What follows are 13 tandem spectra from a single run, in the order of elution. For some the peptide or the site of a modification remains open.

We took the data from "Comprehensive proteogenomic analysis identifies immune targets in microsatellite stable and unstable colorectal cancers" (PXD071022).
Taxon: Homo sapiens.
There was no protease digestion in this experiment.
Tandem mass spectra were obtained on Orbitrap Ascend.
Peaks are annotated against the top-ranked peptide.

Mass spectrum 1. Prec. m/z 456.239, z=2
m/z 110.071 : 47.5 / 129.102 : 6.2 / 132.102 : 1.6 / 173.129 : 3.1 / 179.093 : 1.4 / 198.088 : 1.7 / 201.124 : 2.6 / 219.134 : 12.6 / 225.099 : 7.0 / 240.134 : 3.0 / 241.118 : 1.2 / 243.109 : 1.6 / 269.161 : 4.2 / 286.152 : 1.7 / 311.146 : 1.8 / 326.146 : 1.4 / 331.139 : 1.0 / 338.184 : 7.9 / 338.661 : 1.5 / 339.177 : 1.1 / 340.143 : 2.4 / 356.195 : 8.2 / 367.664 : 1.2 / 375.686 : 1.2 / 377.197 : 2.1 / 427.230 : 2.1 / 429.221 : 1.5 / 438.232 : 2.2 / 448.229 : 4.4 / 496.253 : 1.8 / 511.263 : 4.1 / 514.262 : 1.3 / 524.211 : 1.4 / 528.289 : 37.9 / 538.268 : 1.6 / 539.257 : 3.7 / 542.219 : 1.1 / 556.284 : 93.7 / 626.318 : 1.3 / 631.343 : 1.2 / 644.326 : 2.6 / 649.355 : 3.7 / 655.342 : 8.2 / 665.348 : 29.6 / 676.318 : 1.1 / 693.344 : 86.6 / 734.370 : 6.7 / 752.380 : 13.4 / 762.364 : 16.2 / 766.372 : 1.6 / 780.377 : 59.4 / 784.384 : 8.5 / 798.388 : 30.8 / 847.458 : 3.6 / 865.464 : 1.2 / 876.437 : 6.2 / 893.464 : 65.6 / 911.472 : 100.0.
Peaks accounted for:
y1 +L 132.102
y2 +S 219.134
y3 +H 356.195
b2 +RE 286.152
b5 +NGV 556.284
b6 +H 693.344
b7 +S 780.377
y2-H2O 201.124
y3-H2O 338.184
b5-NH3 539.257
b6-NH3 676.318
b6-NH3++ 338.661
b7-H2O 762.364
a5 528.289
a6 665.348
a7 752.380
precursor 911.472
int(HS) 225.099
immonium H 110.071
Proposed peptides:
#1 RENGVHSL 99%
Modified residues: none
Share of listed intensity explained: 73%
Cleavages seen: 4 of 7
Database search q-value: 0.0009
Source protein: Palladin (PALLD, Q8WX93)
Precursor neutral mass: 910.463 Da

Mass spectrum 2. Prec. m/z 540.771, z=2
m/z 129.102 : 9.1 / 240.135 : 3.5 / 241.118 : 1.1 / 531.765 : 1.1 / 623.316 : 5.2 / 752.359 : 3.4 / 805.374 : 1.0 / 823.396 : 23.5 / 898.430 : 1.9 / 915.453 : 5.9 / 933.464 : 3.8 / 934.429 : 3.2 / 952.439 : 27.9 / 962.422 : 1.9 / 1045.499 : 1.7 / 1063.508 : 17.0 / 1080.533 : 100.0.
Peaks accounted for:
y5 623.316
y6 +E 752.359
y7 +A 823.396
y8 +E 952.439
b8 915.453
y8-H2O 934.429
b2-H2O 240.135
b2-NH3 241.118
b8-NH3 898.430
precursor-H2O++ 531.765
precursor 1080.533
Proposed peptides:
#1 KEAETRAEF 99%
Modified residues: none
Share of listed intensity explained: 84%
Cleavages seen: 5 of 8
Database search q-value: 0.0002
Precursor neutral mass: 1079.527 Da

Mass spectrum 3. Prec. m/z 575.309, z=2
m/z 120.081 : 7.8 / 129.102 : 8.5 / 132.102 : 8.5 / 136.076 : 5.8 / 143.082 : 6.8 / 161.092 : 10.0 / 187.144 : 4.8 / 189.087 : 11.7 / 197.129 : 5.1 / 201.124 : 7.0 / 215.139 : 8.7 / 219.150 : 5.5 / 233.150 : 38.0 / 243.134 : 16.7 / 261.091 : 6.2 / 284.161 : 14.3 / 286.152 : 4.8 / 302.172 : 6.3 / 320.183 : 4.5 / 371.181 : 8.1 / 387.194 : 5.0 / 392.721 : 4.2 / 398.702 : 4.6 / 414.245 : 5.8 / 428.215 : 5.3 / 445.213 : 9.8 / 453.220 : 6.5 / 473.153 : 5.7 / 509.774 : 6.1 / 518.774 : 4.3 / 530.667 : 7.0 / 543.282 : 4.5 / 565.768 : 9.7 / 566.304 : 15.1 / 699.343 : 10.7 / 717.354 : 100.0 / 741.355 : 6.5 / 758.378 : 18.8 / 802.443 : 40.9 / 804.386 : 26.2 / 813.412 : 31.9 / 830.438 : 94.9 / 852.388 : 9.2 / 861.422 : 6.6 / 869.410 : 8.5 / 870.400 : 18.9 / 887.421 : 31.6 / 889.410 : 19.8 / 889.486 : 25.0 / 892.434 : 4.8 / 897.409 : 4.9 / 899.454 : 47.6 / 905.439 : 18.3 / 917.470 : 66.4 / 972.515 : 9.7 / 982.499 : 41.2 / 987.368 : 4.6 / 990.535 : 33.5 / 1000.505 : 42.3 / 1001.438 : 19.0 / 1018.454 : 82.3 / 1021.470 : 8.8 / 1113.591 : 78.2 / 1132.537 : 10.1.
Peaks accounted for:
y1 +L 132.102
y2 +T 233.150
y3 +S 320.183
b2 +RE 286.152
b3 +K 414.245
b6 +TSD 717.354
b7 +I 830.438
b8 +S 917.470
y2-H2O 215.139
y3-H2O 302.172
b6-H2O 699.343
b7-NH3 813.412
b8-H2O 899.454
b9-H2O 1000.505
a7 802.443
precursor-H2O++ 566.304
int(TS-CO) 161.092
int(TS) 189.087
int(IS) 201.124
Proposed peptides:
#1 REKTSDISTL 99%
Modified residues: none
Share of listed intensity explained: 46%
Cleavages seen: 6 of 9
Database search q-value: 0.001
Source protein: Dual E2 ubiquitin-conjugating enzyme/E3 ubiquitin-protein ligase BIRC6 (BIRC6, Q9NR09)
Precursor neutral mass: 1148.603 Da

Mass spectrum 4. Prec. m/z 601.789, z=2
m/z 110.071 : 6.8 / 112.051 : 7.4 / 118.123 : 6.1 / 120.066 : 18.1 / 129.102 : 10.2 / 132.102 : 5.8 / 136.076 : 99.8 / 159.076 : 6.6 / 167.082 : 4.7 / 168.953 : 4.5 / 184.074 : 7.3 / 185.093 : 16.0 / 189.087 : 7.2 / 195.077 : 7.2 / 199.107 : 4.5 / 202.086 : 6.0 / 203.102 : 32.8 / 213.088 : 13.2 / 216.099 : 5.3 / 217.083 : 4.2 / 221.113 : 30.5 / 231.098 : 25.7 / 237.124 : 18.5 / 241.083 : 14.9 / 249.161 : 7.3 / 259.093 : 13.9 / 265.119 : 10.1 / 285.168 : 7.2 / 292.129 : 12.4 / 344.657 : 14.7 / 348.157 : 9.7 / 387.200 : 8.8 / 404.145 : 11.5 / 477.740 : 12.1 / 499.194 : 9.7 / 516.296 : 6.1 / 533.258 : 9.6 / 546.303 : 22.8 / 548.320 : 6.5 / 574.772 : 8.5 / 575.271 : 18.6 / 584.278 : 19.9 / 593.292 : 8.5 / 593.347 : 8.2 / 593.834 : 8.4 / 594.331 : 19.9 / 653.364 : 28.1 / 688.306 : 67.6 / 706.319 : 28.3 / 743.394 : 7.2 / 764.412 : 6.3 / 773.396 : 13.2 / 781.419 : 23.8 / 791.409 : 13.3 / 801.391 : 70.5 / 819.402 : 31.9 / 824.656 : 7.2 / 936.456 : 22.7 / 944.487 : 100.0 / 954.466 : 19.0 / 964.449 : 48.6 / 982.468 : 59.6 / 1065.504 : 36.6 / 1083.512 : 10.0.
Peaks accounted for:
y1 +T 120.066
y2 +T 221.113
y5 +RIY 653.364
y6 +Q 781.419
y7 +Y 944.487
b2 +EE 259.093
b5 +YQR 706.319
b6 +I 819.402
b7 +Y 982.468
b8 +T 1083.512
y2-H2O 203.102
b2-H2O 241.083
b3-H2O 404.145
b5-H2O 688.306
b5-H2O++ 344.657
b6-H2O 801.391
b7-H2O 964.449
b8-H2O 1065.504
b8-H2O++ 533.258
a2 231.098
a6 791.409
a7 954.466
int(YT-CO) 237.124
int(YT) 265.119
int(QR) 285.168
int(YQ) 292.129
immonium Y 136.076
Proposed peptides:
#1 EEYQRIYTT 99%
Modified residues: none
Share of listed intensity explained: 71%
Cleavages seen: 7 of 8
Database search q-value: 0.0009
Source protein: Neuroblast differentiation-associated protein AHNAK (AHNAK, Q09666)
Precursor neutral mass: 1201.563 Da

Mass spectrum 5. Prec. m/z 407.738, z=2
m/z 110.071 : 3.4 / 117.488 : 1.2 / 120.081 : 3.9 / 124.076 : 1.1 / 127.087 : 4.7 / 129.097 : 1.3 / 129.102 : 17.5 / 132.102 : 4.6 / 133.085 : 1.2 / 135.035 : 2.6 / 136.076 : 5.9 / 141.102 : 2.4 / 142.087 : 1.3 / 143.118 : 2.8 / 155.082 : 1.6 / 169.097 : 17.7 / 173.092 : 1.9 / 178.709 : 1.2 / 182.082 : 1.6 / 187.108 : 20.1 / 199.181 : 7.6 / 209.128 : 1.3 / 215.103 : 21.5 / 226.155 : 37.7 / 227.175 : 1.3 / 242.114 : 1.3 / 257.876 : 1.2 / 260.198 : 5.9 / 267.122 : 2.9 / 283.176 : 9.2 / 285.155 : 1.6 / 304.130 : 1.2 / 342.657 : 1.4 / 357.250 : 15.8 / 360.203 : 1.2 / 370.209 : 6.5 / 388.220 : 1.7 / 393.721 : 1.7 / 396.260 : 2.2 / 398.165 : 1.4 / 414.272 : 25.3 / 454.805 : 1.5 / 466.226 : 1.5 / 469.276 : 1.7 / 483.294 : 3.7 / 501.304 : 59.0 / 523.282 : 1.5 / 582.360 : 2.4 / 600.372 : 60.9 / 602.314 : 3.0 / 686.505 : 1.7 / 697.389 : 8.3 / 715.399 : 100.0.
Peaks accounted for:
y1 +L 132.102
y2 +K 260.198
y3 +P 357.250
y4 +G 414.272
y5 +S 501.304
y6 +V 600.372
y7 +D 715.399
b2 +VD 215.103
y4-H2O 396.260
y5-H2O 483.294
y6-H2O 582.360
y7-H2O 697.389
a2 187.108
int(GP-CO) 127.087
int(GP) 155.082
int(PK) 226.155
int(SGP) 242.114
int(GPK) 283.176
int(SGPK) 370.209
Proposed peptides:
#1 VDVSGPKL 99%
Modified residues: none
Share of listed intensity explained: 79%
Cleavages seen: 7 of 7
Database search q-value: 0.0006
Source protein: Neuroblast differentiation-associated protein AHNAK (AHNAK, Q09666)
Precursor neutral mass: 813.461 Da

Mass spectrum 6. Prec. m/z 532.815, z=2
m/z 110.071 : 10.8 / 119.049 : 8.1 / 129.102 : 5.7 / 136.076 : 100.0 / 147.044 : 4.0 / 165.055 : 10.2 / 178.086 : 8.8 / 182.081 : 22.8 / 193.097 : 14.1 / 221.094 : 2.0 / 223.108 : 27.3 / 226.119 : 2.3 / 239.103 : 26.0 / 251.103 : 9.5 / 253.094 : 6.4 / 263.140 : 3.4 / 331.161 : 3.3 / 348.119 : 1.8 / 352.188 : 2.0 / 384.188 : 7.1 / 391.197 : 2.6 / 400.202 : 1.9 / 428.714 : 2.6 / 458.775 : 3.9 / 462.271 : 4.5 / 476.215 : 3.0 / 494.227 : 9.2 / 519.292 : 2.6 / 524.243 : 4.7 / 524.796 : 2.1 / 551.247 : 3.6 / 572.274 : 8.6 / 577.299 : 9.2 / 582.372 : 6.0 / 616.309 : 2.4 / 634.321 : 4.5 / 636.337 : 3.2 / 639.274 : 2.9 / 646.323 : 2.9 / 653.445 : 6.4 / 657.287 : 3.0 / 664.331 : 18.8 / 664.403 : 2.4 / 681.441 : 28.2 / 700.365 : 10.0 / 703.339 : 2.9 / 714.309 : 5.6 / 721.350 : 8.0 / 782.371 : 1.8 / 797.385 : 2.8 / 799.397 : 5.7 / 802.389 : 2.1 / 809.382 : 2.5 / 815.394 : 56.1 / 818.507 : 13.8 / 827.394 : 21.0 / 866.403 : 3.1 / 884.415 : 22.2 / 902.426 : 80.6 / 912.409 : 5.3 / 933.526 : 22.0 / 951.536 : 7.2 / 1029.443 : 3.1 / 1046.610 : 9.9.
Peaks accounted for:
y3 +HDL 384.188
b5 582.372
b6 +V 681.441
b7 +H 818.507
b8 +D 933.526
a6 653.445
immonium H 110.071
Proposed peptides:
#1 QRALLVHDL 85%
#2 another sequence or form 15%
Modified residues: none
Share of listed intensity explained: 13%
Cleavages seen: 4 of 8
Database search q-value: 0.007
Source protein: Golgi-specific brefeldin A-resistance guanine nucleotide exchange factor 1 (GBF1, Q92538)
Precursor neutral mass: 1063.615 Da
Probably co-isolated: YSDKYGLGY (2+, m/z 533.25): y1 182.081, y2 239.103, b2 251.103, y3 352.188, b4 494.227, y5 572.274, b5 657.287, y6 700.365, b6 714.309, y7 815.394, b7 827.394, b8 884.415, y8 902.426

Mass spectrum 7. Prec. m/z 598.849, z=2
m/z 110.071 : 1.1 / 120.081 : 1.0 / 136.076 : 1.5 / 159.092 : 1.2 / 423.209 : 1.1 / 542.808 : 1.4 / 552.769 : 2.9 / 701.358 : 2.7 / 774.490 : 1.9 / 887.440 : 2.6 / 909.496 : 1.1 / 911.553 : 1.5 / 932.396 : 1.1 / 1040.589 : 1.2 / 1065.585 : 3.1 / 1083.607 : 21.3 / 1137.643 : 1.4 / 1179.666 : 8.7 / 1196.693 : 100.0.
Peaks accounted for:
y6 774.490
y7 +H 911.553
y8 +E 1040.589
b3 +REH 423.209
b7 909.496
b8 +R 1065.585
precursor 1196.693
immonium H 110.071
immonium Y 136.076
Proposed peptides:
#1 REHPLYLRL 90%
Modified residues: none
Share of listed intensity explained: 72%
Cleavages seen: 5 of 8
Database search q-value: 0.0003
Source protein: Ras association domain-containing protein 3 (RASSF3, Q86WH2)
Precursor neutral mass: 1195.683 Da

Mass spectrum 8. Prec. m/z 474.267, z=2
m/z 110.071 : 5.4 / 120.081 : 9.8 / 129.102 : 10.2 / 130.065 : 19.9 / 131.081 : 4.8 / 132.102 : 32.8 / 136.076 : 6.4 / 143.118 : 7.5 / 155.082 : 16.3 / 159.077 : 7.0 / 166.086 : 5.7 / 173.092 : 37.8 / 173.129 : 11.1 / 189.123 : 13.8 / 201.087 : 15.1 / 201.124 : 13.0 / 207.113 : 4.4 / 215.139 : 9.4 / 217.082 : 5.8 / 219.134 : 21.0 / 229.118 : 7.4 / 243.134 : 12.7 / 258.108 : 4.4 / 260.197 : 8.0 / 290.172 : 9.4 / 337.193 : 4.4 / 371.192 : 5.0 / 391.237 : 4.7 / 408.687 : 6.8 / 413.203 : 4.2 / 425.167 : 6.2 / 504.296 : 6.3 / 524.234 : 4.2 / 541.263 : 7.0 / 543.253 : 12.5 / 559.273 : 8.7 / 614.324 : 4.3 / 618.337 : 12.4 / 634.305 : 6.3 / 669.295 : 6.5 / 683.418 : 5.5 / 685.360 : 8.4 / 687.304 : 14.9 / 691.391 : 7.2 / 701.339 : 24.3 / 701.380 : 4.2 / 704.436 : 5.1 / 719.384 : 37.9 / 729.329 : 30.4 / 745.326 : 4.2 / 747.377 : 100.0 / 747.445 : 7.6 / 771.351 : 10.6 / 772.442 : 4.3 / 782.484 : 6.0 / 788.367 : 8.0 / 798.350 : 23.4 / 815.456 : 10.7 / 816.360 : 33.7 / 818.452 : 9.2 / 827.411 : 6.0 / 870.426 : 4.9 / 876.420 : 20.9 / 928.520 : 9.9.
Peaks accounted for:
y1 +L 132.102
y2 +K 260.197
y3 +M 391.237
y7 747.445
b2 +AE 201.087
b3 +G 258.108
a2 173.092
Proposed peptides:
#1 AEGTVVMKL 90%
Modified residues: none
Share of listed intensity explained: 14%
Cleavages seen: 5 of 8
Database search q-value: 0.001
Source protein: Dynein regulatory complex subunit 4 (GAS8, O95995)
Precursor neutral mass: 946.519 Da
Probably co-isolated: AEGREWSL (2+, m/z 474.23): y2 219.134, b5 543.253, b6 729.329, y6 747.377, b7 816.360, y7 876.420

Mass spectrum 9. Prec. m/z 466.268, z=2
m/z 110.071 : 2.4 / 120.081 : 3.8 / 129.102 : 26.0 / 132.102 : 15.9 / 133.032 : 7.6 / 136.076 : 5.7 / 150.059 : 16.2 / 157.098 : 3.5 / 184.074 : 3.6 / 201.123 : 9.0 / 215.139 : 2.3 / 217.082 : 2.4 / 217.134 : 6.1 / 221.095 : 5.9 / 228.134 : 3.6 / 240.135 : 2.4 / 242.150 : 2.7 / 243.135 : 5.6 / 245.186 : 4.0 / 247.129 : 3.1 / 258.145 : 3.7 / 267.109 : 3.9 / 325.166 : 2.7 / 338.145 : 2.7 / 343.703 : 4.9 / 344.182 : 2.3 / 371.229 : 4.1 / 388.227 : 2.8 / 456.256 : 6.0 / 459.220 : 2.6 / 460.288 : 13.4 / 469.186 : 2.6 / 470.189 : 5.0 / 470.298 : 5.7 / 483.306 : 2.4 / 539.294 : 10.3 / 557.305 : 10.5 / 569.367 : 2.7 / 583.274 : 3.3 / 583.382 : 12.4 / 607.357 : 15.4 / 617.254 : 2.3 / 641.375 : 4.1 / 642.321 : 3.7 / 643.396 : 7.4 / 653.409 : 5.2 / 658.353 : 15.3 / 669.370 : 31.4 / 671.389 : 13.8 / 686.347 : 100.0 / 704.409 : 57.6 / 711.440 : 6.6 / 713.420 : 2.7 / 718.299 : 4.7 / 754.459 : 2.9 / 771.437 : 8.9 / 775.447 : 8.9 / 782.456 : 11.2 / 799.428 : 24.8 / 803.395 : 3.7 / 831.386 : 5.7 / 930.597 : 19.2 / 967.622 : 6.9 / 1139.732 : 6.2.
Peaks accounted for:
y1 +M 150.059
y2 +A 221.095
b2 +KE 258.145
b3 +L 371.229
b5 +LV 583.382
b6 +Q 711.440
b2-H2O 240.135
Proposed peptides:
#1 KELLVQAM 90%
Modified residues: none
Share of listed intensity explained: 8%
Cleavages seen: 5 of 7
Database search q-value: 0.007
Source protein: Protein DOP1A (DOP1A, Q5JWR5)
Precursor neutral mass: 930.521 Da

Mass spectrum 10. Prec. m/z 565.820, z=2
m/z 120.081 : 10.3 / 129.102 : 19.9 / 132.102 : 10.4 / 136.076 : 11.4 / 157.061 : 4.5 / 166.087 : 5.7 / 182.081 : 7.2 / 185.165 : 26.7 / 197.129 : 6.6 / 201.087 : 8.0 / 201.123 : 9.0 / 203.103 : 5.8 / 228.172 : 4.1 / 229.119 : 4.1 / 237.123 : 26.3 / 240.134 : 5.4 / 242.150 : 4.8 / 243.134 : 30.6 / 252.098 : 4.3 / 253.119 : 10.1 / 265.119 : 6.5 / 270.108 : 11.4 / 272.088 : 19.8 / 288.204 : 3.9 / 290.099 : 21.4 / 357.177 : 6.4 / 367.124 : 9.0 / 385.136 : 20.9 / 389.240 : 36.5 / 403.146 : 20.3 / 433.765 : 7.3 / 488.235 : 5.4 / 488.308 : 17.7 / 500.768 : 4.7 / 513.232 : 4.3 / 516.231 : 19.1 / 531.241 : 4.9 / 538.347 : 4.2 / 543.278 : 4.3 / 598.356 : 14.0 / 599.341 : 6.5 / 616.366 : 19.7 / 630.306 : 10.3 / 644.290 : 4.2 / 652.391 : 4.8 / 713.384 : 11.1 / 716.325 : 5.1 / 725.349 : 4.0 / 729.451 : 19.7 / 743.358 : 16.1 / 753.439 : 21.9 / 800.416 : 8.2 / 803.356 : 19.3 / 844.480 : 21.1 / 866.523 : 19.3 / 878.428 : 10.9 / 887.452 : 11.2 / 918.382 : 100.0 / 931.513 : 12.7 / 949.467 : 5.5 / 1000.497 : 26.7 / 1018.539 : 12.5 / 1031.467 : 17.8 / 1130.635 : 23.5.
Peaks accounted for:
y1 +L 132.102
y2 +R 288.204
y4 +HL 538.347
y5 +N 652.391
y6 +T 753.439
y7 +L 866.523
y7++ 433.765
b2 +TY 265.119
a2 237.123
precursor 1130.635
immonium Y 136.076
Proposed peptides:
#1 TYLTNHLRL 90%
Modified residues: none
Share of listed intensity explained: 16%
Cleavages seen: 6 of 8
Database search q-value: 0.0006
Source protein: Zinc finger protein 697 (ZNF697, Q5TEC3)
Precursor neutral mass: 1129.625 Da

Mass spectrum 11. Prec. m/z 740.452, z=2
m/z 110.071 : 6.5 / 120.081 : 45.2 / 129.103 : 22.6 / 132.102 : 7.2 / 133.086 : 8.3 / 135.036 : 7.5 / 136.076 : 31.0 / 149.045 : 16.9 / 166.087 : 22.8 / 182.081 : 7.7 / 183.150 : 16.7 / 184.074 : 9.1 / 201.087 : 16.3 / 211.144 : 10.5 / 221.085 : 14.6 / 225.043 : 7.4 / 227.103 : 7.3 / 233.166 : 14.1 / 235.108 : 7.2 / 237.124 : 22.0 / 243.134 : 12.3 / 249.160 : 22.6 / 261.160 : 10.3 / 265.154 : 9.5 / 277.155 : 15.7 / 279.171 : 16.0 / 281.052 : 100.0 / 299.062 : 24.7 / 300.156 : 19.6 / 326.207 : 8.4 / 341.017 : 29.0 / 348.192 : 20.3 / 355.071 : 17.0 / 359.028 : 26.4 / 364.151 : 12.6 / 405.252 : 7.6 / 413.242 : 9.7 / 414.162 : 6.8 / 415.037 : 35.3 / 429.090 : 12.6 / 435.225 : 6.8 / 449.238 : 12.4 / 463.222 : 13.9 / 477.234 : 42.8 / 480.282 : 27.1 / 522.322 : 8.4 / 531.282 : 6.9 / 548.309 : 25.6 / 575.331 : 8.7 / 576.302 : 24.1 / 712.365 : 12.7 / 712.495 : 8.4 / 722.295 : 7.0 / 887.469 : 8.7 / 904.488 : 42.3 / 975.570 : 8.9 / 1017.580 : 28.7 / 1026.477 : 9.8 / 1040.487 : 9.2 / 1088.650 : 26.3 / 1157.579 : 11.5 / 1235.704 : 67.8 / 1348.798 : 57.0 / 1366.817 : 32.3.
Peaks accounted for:
y1 +L 132.102
y11 1366.817
b2 +LP 211.144
b8 975.570
b9 +I 1088.650
b10 +F 1235.704
b11 +L 1348.798
a2 183.150
immonium H 110.071
immonium F 120.081
Proposed peptides:
#1 LPLKEEHKIFLL 50%
#2 KKTGVVFGASLFLL 45%
More than one peptide fits the precursor and some of the fragments.
Precursor neutral mass: 1478.889 Da

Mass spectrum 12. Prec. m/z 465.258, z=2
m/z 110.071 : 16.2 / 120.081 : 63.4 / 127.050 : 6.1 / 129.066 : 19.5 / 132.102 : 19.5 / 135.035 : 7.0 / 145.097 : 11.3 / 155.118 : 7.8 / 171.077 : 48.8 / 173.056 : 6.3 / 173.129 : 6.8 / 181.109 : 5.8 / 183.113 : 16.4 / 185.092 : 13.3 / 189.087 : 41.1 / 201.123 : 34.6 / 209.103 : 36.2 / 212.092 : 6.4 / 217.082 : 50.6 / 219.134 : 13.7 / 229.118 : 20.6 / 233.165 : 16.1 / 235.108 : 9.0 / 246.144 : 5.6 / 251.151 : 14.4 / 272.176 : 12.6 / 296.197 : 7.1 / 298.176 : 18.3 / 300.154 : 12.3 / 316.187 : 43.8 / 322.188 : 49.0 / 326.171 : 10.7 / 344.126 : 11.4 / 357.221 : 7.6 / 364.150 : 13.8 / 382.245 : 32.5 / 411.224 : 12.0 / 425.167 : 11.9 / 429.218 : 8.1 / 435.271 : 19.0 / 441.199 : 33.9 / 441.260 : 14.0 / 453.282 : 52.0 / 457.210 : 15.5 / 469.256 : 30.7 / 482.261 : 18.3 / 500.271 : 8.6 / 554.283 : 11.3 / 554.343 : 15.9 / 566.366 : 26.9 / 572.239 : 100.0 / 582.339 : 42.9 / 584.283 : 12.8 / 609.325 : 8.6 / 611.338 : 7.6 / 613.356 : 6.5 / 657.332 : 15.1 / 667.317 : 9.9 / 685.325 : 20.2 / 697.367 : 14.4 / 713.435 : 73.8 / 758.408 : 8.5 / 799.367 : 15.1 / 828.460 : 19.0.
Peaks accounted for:
y1 +L 132.102
y3 +HL 382.245
y4 +A 453.282
y5 +I 566.366
y6 +F 713.435
y6++ 357.221
y7 +D 828.460
b2 +TD 217.082
b3 +F 364.150
b6 +IAH 685.325
y4-H2O 435.271
b6-H2O 667.317
a2 189.087
a6 657.332
int(IAH) 322.188
int(FIAH) 469.256
immonium H 110.071
immonium F 120.081
Proposed peptides:
#1 TDFIAHLL 99%
Modified residues: none
Share of listed intensity explained: 42%
Cleavages seen: 7 of 7
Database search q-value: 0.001
Source protein: Gametogenetin-binding protein 2 (GGNBP2, Q9H3C7)
Precursor neutral mass: 928.501 Da

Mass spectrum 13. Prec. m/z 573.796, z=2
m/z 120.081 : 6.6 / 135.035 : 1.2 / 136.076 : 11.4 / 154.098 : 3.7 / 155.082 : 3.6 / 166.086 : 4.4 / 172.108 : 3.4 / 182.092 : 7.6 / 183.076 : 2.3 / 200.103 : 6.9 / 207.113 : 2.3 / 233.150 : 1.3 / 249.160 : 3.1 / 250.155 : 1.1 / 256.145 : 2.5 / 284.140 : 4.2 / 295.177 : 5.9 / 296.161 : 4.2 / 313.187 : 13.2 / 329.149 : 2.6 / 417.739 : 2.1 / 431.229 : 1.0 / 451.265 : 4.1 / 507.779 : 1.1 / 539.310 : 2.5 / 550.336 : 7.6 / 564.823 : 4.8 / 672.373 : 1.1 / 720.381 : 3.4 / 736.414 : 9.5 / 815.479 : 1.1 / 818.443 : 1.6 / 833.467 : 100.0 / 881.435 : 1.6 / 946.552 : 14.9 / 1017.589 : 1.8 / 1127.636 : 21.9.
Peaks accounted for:
y1 +F 166.086
y2 +Y 329.149
b7 818.443
b4-H2O 431.229
b6-H2O 672.373
a2 249.160
immonium F 120.081
immonium Y 136.076
Proposed peptides:
#1 LYTALQQYF 90%
Modified residues: none
Share of listed intensity explained: 12%
Cleavages seen: 2 of 8
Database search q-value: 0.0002
Source protein: Anaphase-promoting complex subunit 5 (ANAPC5, Q9UJX4)
Precursor neutral mass: 1145.577 Da
Probably co-isolated: QALPWVRYI (2+, m/z 573.33): b2 200.103, b3 313.187, y3 451.265, y4 550.336, y5 736.414, y6 833.467, y7 946.552, y8 1017.589